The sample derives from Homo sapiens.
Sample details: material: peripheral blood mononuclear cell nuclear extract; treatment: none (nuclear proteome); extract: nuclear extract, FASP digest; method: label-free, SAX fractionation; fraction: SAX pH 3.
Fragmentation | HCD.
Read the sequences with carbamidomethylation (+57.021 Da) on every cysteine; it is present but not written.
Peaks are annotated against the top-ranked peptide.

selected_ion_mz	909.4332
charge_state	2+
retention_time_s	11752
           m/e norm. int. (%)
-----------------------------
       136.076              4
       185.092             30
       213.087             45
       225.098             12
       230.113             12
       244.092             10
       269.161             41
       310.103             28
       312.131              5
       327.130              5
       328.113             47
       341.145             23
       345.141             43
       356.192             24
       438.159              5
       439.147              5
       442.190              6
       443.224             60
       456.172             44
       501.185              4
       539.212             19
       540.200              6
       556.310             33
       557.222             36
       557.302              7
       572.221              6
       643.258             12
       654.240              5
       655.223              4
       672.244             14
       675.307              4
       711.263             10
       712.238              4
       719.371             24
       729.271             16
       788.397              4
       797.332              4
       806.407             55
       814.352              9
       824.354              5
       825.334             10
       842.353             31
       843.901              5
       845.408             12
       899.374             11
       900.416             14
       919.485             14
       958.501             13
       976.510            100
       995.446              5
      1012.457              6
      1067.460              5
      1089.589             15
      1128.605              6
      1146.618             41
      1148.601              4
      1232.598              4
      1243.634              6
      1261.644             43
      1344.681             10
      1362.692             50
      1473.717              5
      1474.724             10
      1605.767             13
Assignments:
- 136.08: Imm-Y
- 185.09: a2
- 213.09: b2
- 225.10: internal-SH
- 230.11: internal-QT
- 244.09: internal-DQ
- 269.16: y2
- 310.10: b3-H2O
- 312.13: internal-SSH
- 327.13: internal-DQT-H2O
- 328.11: b3
- 341.15: internal-PDQ
- 345.14: internal-DQT
- 356.19: y3
- 438.16: b4-H2O
- 439.15: b4-NH3
- 442.19: internal-PDQT
- 443.22: y4
- 456.17: b4
- 539.21: b5-H2O
- 540.20: b5-NH3
- 556.31: y5
- 557.22: b5
- 654.24: b6-H2O
- 655.22: b6-NH3
- 672.24: b6
- 711.26: b7-H2O
- 712.24: b7-NH3
- 719.37: y6
- 729.27: b7
- 788.40: y7-H2O
- 806.41: y7
- 814.35: a8
- 825.33: b8-NH3
- 842.35: b8
- 899.37: b9
- 900.42: precursor-H2O^2
- 919.49: y8
- 958.50: y9-H2O
- 976.51: y9
- 1012.46: b10
- 1089.59: y10
- 1128.61: y11-H2O
- 1146.62: y11
- 1243.63: y12-H2O
- 1261.64: y12
- 1344.68: y13-H2O
- 1362.69: y13
- 1473.72: y14-NH3
- 1605.77: y15
Proposed peptides:
  DPDQTDGLGLSYLSSHI (almost certain)
PTMs: none; Elemental formula: C78H120N20O30; Protein match: Gelsolin (GSN, P06396); Taxon: Homo sapiens; Precursor neutral mass: 1816.852 Da